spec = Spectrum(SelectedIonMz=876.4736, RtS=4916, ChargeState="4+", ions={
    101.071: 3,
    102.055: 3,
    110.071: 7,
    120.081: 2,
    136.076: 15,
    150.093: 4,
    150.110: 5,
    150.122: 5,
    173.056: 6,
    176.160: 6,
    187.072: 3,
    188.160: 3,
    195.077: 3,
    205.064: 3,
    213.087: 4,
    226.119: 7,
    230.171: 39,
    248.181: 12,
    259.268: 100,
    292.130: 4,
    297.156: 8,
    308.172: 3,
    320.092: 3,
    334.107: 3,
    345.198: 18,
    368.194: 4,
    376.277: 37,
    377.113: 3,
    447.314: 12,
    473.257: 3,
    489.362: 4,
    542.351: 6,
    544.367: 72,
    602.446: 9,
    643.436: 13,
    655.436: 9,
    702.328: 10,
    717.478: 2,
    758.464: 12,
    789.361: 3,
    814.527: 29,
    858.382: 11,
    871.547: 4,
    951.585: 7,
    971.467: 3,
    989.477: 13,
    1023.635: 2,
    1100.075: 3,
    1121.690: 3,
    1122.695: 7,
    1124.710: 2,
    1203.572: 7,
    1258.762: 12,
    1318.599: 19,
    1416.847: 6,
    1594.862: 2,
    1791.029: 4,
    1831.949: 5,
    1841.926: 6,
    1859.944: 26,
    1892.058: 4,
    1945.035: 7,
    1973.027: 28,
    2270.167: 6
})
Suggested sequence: [+229.1629]-N[+0.9840]QGGDSSIVDDPSK[+229.1629]LPQAAYQIDVPAK[+229.1629] via the M+1 peak, fair; or [+229.1629]-N[+0.9840]QGGDSSIVDDPSK[+229.1629]LPQ[+0.9840]AAYQIDVPAK[+229.1629], speculative
Protein match: Pyrimidine-nucleoside phosphorylase (pdp, P39142); Position in protein: 315-341; Measured neutral mass: 3501.865 Da (M+1 peak)
Peak annotations for the leading candidate: 376.28 = y1, 447.31 = y2, 544.37 = y3, 643.44 = y4, 758.46 = y5, 871.55 = y6, 345.20 = b1, 473.26 = b2, 702.33 = b5, 789.36 = b6, 989.48 = b8, 1203.57 = b10, 1318.60 = b11, 1859.94 = b14, 1973.03 = b15, 858.38 = b7-H2O, 971.47 = b8-H2O, 1841.93 = b14-H2O, 1831.95 = a14, 1945.04 = a15, 173.06 = internal-GD, 213.09 = internal-DP, 226.12 = internal-PQ, 292.13 = internal-YQ, 297.16 = internal-PQA, 368.19 = internal-PQAA, 542.35 = internal-PSK[+229.1629], 655.44 = internal-PSK[+229.1629]L, 101.07 = imm Q, 136.08 = imm Y, 230.17 = intact tag

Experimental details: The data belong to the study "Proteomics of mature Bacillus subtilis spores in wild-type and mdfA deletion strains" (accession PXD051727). This sample is of Bacillus subtilis PY79 origin. Experimental condition: strain: PY79; material: mature spores; extract: high pH reversed-phase peptide fraction; fraction: 3. Proteolytic enzyme: trypsin. What were the spectra measured on? Orbitrap Fusion.